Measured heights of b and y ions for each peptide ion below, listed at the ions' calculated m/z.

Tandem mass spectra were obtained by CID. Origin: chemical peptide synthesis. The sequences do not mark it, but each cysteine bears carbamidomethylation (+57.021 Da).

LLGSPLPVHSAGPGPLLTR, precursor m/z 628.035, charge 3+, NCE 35
195.129: 1 y3^2; 227.175: 8 b2; 276.167: 1 y2; 284.197: 2 b3; 300.197: 1 y5^2; 371.229: 9 b4; 377.235: 2 y7^2; 389.251: 1 y3; 405.745: 2 y8^2; 441.264: 1 y9^2
468.282: 1 b5; 501.293: 1 b10^2; 502.335: 2 y4; 536.811: 2 b11^2; 553.309: 6 y11^2; 565.322: 2 b12^2; 581.366: 3 b6; 599.388: 3 y5; 602.844: 2 y12^2; 613.848: 8 b13^2
642.359: 1 b14^2; 651.370: 7 y13^2; 656.409: 1 y6; 678.419: 1 b7; 690.885: 2 b15^2; 707.912: 3 y14^2; 747.427: 4 b16^2; 753.462: 5 y7; 756.438: 78 y15^2; 777.487: 1 b8
799.954: 7 y16^2; 810.483: 4 y8; 828.465: 100 y17^2; 854.493: 1 b18^2; 881.520: 1 y9; 885.007: 3 y18^2; 914.546: 1 b9; 968.552: 1 y10; 1001.578: 1 b10; 1072.615: 1 b11
1105.611: 1 y11; 1129.636: 1 b12; 1204.680: 1 y12; 1301.732: 1 y13

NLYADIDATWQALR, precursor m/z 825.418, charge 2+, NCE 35
288.203: 9 y2; 359.240: 20 y3; 391.198: 28 b3; 423.235: 1 y7^2; 462.235: 9 b4; 487.299: 33 y4; 537.291: 1 y9^2; 577.262: 14 b5; 630.323: 4 y11^2; 673.378: 64 y5
690.346: 40 b6; 711.854: 59 y12^2; 768.396: 5 y13^2; 774.426: 46 y6; 805.373: 21 b7; 845.463: 32 y7; 876.410: 11 b8; 960.490: 100 y8; 977.457: 22 b9; 1073.574: 24 y9
1163.537: 13 b10; 1188.601: 35 y10; 1259.638: 47 y11; 1291.595: 13 b11; 1362.632: 11 b12; 1422.701: 22 y12; 1475.717: 18 b13

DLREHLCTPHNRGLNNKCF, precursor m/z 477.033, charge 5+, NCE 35
166.086: 8 y1; 193.113: 1 b3^2; 227.610: 2 y3^2; 229.118: 2 b2; 255.473: 1 b6^3; 284.631: 2 y4^2; 326.117: 11 y2; 326.164: 11 b5^2; 382.706: 6 b6^2; 385.219: 4 b3
398.195: 1 y6^2; 426.705: 4 y7^2; 452.891: 6 y11^3; 454.212: 100 y3; 458.551: 9 b11^3; 462.721: 11 b7^2; 486.574: 2 y12^3; 510.585: 12 b12^3; 513.245: 4 b8^2; 514.262: 4 b4
529.592: 4 b13^3; 539.917: 8 y13^3; 561.772: 17 b9^2; 561.777: 17 y9^2; 567.286: 9 b14^3; 568.255: 6 y4; 577.612: 20 y14^3; 605.301: 11 b15^3; 623.298: 6 y15^3; 630.301: 8 b10^2
630.307: 8 y10^2; 643.315: 8 b16^3; 651.321: 8 b5; 666.312: 2 y16^3; 678.833: 10 y11^2; 682.298: 2 y5; 687.323: 4 b11^2; 718.346: 1 y17^3; 729.357: 4 y12^2; 739.357: 1 b18^3
756.041: 1 y18^3; 764.405: 1 b6; 765.373: 1 b12^2; 795.382: 1 y6; 809.372: 1 y13^2; 850.426: 1 b14^2; 852.403: 1 y7; 907.447: 1 b15^2; 924.436: 1 b7; 934.444: 1 y15^2
964.469: 1 b16^2; 1008.504: 1 y8; 1025.483: 1 b8; 1028.516: 1 b17^2; 1122.536: 1 b9; 1122.547: 1 y9; 1133.558: 1 y18^2; 1356.659: 1 y11; 1373.638: 1 b11

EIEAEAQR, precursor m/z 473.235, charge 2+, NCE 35
175.119: 54 y1; 243.134: 12 b2; 252.132: 1 y4^2; 303.178: 39 y2; 352.172: 32 y6^2; 372.177: 14 b3; 374.215: 100 y3; 408.714: 28 y7^2; 443.214: 26 b4; 503.257: 70 y4
572.256: 14 b5; 574.294: 54 y5; 643.293: 12 b6; 703.337: 43 y6; 771.352: 33 b7; 816.421: 64 y7

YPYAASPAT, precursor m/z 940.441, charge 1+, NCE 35
261.123: 1 b2; 288.155: 7 y3; 375.187: 21 y4; 424.187: 12 b3; 446.225: 1 y5; 495.224: 23 b4; 517.262: 6 y6; 566.261: 42 b5; 653.293: 100 b6; 680.325: 8 y7
750.346: 8 b7; 777.378: 9 y8; 821.383: 61 b8

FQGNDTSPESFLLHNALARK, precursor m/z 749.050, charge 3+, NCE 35
244.171: 1 y4^2; 276.134: 52 b2; 303.214: 1 y2; 333.156: 8 b3; 336.711: 1 y6^2; 374.251: 2 y3; 405.241: 4 y7^2; 447.199: 8 b4; 461.783: 3 y8^2; 487.335: 4 y4
518.325: 5 y9^2; 558.372: 6 y5; 562.226: 22 b5; 635.375: 21 y11^2; 663.273: 11 b6; 672.415: 14 y6; 699.896: 29 y12^2; 791.939: 75 y14^2; 809.474: 16 y7; 842.462: 100 y15^2
847.358: 1 b8; 879.908: 2 b16^2; 899.976: 62 y16^2; 922.558: 13 y8; 936.450: 5 b17^2; 956.997: 57 y17^2; 971.968: 4 b18^2; 1035.642: 4 y9; 1050.019: 6 b19^2; 1182.711: 2 y10
1210.501: 2 b11; 1269.743: 1 y11; 1323.585: 2 b12; 1398.785: 1 y12; 1436.669: 1 b13

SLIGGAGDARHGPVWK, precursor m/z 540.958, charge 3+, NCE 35
201.123: 9 b2; 265.160: 1 y4^2; 314.207: 4 b3; 333.192: 1 y2; 362.200: 1 y6^2; 371.229: 1 b4; 428.250: 1 b5; 432.261: 1 y3; 440.251: 1 y7^2; 449.741: 1 b10^2
475.770: 8 y8^2; 499.287: 2 b6; 518.270: 1 b11^2; 529.313: 7 y4; 533.283: 2 y9^2; 556.309: 1 b7; 561.794: 4 y10^2; 586.335: 1 y5; 595.307: 1 b13^2; 597.312: 2 y11^2
625.823: 13 y12^2; 644.841: 1 b14^2; 654.334: 72 y13^2; 671.336: 2 b8; 710.876: 100 y14^2; 723.394: 1 y6; 737.881: 2 b15^2; 742.373: 1 b9; 767.418: 1 y15^2; 879.495: 1 y7
898.474: 1 b10; 950.532: 1 y8; 1035.533: 1 b11

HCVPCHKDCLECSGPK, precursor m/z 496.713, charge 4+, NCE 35
147.113: 1 y1; 199.086: 1 b3^2; 244.166: 7 y2; 247.613: 3 b4^2; 264.441: 1 b6^3; 274.628: 6 y5^2; 298.097: 12 b2; 301.187: 14 y3; 307.139: 1 b7^3; 327.628: 1 b5^2
339.150: 1 y6^2; 345.481: 5 b8^3; 388.219: 31 y4; 395.692: 11 y7^2; 396.157: 11 b6^2; 397.165: 42 b3; 398.514: 4 y10^3; 398.825: 9 b9^3; 436.520: 45 b10^3; 444.201: 11 y11^3
460.205: 7 b7^2; 475.707: 7 y8^2; 479.534: 70 b11^3; 497.544: 1 y12^3; 517.718: 18 b8^2; 529.895: 18 y13^3; 532.877: 21 b12^3; 533.221: 21 y9^2; 548.250: 100 y5; 561.888: 3 b13^3
562.918: 12 y14^3; 580.895: 7 b14^3; 597.268: 35 y10^2; 597.734: 35 b9^2; 613.246: 2 b15^3; 616.262: 34 y15^3; 654.249: 34 b5; 654.276: 34 b10^2; 665.798: 68 y11^2; 677.292: 75 y6
718.797: 14 b11^2; 745.813: 7 y12^2; 790.376: 7 y7; 791.308: 4 b6; 794.339: 20 y13^2; 798.812: 2 b12^2; 842.328: 2 b13^2; 870.839: 7 b14^2; 950.407: 1 y8; 1034.429: 1 b8
1065.434: 3 y9; 1193.529: 1 y10; 1194.460: 1 b9

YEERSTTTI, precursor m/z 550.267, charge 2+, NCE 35
233.150: 51 y2; 293.113: 34 b2; 333.148: 1 b5^2; 334.197: 9 y3; 383.672: 2 b6^2; 404.214: 1 y7^2; 422.156: 7 b3; 434.196: 4 b7^2; 435.245: 5 y4; 484.720: 38 b8^2
522.277: 7 y5; 578.257: 13 b4; 665.289: 8 b5; 678.378: 12 y6; 766.337: 33 b6; 807.421: 72 y7; 867.384: 100 b7; 936.463: 6 y8; 968.432: 35 b8

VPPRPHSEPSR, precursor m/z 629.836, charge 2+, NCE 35
197.128: 3 b2; 262.151: 1 y2; 288.143: 1 y5^2; 294.181: 1 b3; 356.672: 2 y6^2; 359.204: 78 y3; 386.217: 1 b7^2; 405.199: 4 y7^2; 450.282: 24 b4; 483.249: 2 y8^2
488.246: 7 y4; 499.264: 1 b9^2; 531.776: 30 y9^2; 547.335: 2 b5; 575.278: 10 y5; 580.302: 36 y10^2; 684.394: 7 b6; 712.337: 3 y6; 771.426: 8 b7; 809.390: 65 y7
900.469: 100 b8; 965.491: 7 y8; 997.521: 1 b9; 1062.544: 4 y9; 1084.553: 8 b10

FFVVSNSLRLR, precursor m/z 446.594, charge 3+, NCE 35
144.605: 1 y2^2; 175.119: 1 y1; 222.656: 1 y3^2; 279.198: 1 y4^2; 288.203: 1 y2; 295.144: 19 b2; 322.714: 1 y5^2; 379.735: 1 y6^2; 394.213: 4 b3; 423.251: 9 y7^2
472.785: 36 y8^2; 493.281: 1 b4; 522.320: 100 y9^2; 580.313: 1 b5; 582.332: 1 b10^2; 595.854: 7 y10^2; 644.420: 1 y5; 694.356: 1 b6; 758.463: 1 y6; 781.388: 1 b7
845.495: 1 y7

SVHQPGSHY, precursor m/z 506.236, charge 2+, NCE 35
182.081: 3 y1; 187.108: 1 b2; 232.100: 1 y4^2; 275.143: 1 b5^2; 280.627: 1 y5^2; 319.140: 4 y2; 324.167: 16 b3; 344.656: 1 y6^2; 347.169: 1 b7^2; 413.186: 100 y7^2
415.699: 18 b8^2; 452.225: 30 b4; 462.720: 2 y8^2; 463.194: 3 y4; 549.278: 1 b5; 560.246: 64 y5; 606.299: 1 b6; 688.305: 5 y6; 693.331: 3 b7; 825.364: 7 y7
830.390: 3 b8; 924.432: 1 y8

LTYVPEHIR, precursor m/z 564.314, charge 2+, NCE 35
175.119: 1 y1; 215.139: 4 b2; 288.203: 2 y2; 326.182: 8 y5^2; 375.716: 3 y6^2; 378.202: 14 b3; 420.716: 1 b7^2; 425.262: 2 y3; 457.248: 21 y7^2; 477.258: 18 b8^2
477.271: 18 b4; 507.772: 6 y8^2; 554.305: 8 y4; 574.324: 1 b5; 651.357: 100 y5; 703.366: 1 b6; 750.426: 12 y6; 840.425: 1 b7; 913.489: 18 y7; 953.509: 2 b8
1014.537: 1 y8